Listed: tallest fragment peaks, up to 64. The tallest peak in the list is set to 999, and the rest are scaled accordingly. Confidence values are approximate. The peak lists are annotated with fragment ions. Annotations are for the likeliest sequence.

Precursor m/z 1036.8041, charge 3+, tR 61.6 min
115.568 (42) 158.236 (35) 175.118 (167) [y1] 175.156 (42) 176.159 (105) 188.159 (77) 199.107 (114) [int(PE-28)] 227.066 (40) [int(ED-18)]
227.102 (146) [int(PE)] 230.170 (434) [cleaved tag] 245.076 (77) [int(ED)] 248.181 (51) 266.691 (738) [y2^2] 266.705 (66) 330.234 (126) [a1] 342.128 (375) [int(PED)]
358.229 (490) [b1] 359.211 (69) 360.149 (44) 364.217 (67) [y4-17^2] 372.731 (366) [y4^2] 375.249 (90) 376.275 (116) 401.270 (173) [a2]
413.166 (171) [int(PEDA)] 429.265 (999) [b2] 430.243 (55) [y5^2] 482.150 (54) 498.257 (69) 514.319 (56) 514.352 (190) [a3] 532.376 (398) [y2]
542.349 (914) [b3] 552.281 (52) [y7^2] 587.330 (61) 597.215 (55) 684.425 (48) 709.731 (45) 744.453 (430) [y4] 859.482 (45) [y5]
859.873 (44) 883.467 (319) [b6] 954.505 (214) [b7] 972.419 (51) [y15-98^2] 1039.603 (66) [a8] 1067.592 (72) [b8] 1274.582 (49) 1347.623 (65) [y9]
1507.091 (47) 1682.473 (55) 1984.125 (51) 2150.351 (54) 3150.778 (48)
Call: [TMT6plex]-QAIPEDAIPEES[Phospho]GDEDEDDPDK[TMT6plex]R
Chance of being right: 0.99
Close rivals: none
Mods: a TMT 6/10/11-plex tag on the N-terminus, phosphorylation on S12 and a TMT 6/10/11-plex tag on K22
Molecular formula: C120[13C]8H201N30[15N]2O55P
Error: +1.4 ppm
Share of listed intensity explained: 83%
Cleavages seen: 12 of 22
Organism: Homo sapiens
Neutral mass: 3107.390 Da
Peptide ends: one end was not made by the enzyme
Stretches of unproven order: P4-D6, P9-D14, E15-D16, E17-D18, P20-D21

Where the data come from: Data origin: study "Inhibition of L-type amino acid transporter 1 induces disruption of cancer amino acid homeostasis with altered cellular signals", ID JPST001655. The sample originates from Homo sapiens. Sample conditions: material: biliary tract cancer cells; strain: KKU-100; time: 30 min; extract: Fe(III)-IMAC phosphopeptide enrichment. Protease used: trypsin. Note that the instrument was Q Exactive.